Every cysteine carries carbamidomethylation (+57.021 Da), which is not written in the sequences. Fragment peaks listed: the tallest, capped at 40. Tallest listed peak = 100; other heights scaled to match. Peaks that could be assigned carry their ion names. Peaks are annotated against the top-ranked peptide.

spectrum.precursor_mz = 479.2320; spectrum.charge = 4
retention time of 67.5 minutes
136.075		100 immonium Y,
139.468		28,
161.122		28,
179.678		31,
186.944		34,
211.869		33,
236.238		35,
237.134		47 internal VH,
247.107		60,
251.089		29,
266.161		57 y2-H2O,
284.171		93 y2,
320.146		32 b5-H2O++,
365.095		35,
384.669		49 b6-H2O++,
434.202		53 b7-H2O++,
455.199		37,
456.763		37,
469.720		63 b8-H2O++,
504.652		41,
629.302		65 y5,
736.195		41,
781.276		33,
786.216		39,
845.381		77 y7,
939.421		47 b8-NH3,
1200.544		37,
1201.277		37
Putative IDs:
#1 QYLDHEVALSEDMVHK (prob. 60%)
Measured neutral mass: 1912.899 Da

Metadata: The sample analysed here came from Sparus aurata. Sample conditions: material: liver; trial: overcrowding; time: 54 days. The proteins underwent trypsin digestion. Which instrument? Q Exactive.